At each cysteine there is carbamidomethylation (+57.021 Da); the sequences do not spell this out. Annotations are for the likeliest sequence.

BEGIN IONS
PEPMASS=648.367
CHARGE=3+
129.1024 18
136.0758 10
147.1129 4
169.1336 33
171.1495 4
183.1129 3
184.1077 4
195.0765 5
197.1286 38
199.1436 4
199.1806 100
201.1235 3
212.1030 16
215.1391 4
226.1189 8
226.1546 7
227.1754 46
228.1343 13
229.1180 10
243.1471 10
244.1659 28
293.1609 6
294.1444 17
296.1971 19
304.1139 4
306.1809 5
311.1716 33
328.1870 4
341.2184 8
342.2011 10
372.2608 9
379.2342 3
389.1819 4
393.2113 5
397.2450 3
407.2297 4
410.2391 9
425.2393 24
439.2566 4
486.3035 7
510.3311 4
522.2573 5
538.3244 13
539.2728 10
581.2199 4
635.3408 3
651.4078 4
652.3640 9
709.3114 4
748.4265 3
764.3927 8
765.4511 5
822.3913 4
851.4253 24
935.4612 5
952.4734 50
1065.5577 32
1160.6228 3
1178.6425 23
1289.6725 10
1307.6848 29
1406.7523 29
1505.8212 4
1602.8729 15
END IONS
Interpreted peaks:
147.1129 → y1
244.1659 → y2
372.2608 → y3
486.3035 → y4
764.3927 → y6
851.4253 → y7
952.4734 → y8
1065.5577 → y9
1178.6425 → y10
1307.6848 → y11
1406.7523 → y12
1505.8212 → y13
1602.8729 → y14
227.1754 → b2
341.2184 → b3
765.4511 → b7
129.1024 → y1-H2O
226.1546 → y2-H2O
1160.6228 → y10-H2O
1289.6725 → y11-H2O
748.4265 → b7-NH3
199.1806 → a2
169.1336 → internal-PV-CO
171.1495 → internal-VV-CO
184.1077 → internal-NP-CO
197.1286 → internal-PV
199.1436 → internal-VV
201.1235 → internal-VE-CO
212.1030 → internal-NP
215.1391 → internal-LT
228.1343 → internal-LN
229.1180 → internal-VE
243.1471 → internal-NK
296.1971 → internal-PVV
304.1139 → internal-TSD
311.1716 → internal-NPV
328.1870 → internal-VVE
342.2011 → internal-VEL
410.2391 → internal-NPVV
425.2393 → internal-PVVE
538.3244 → internal-PVVEL
651.4078 → internal-PVVELL
136.0758 → Y immonium
Best candidate: ILNPVVELLTSDYNKPK
Posterior probability: 99%
Calculated monoisotopic mass: 1942.0775 Da | Explained intensity: 86% | Bond coverage: 14 of 16 | Residues the ladder does not order: D12-Y13

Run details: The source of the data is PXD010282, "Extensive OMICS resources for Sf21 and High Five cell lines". The study's record names Spodoptera frugiperda and Trichoplusia ni. Experimental condition: strain: Sf21; material: cells; extract: tryptic peptides, high pH reversed-phase prefractionated; method: MaxQuant Andromeda peak list, HCD FTMS. Protease: trypsin. Processing: isotope clusters collapsed and converted to charge 1; other peaks left as measured.